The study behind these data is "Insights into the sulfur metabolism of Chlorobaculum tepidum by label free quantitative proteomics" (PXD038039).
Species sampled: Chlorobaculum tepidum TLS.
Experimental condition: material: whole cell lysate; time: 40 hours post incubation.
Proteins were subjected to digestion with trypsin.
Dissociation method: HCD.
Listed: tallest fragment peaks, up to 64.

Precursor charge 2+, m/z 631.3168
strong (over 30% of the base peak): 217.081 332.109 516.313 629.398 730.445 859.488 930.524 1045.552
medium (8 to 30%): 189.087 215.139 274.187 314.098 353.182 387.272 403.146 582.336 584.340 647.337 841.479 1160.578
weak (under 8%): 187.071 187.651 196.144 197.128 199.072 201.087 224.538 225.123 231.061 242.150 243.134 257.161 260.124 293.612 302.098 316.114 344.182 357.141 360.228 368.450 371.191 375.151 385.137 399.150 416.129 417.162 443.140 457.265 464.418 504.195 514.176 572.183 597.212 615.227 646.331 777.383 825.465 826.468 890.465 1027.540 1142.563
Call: TDDAETIEIVR
Estimated confidence: 0.99
Other candidates: none close
Molecular formula: C52H88N14O22
Monoisotopic mass: 1260.6198 Da
Bonds covered: 9 of 10
Protein: Porphobilinogen deaminase (hemC, Q8KCJ4)
Residues: 206-216
What each peak is: 274.187: y2, 387.272: y3, 516.313: y4, 629.398: y5, 730.445: y6, 859.488: y7, 930.524: y8, 1045.552: y9, 1160.578: y10, 217.081: b2, 332.109: b3, 403.146: b4, 257.161: y2-NH3, 841.479: y7-H2O, 1027.540: y9-H2O, 1142.563: y10-H2O, 199.072: b2-H2O, 314.098: b3-H2O, 385.137: b4-H2O, 514.176: b5-H2O, 615.227: b6-H2O, 189.087: a2, 375.151: a4, 187.071: int(DA), 197.128: int(TI-H2O), 201.087: int(AE), 215.139: int(TI), 225.123: int(IE-H2O), 231.061: int(DD), 243.134: int(IE), 302.098: int(DDA), 316.114: int(DAE), 344.182: int(ETI), 417.162: int(DAET), 457.265: int(TIEI)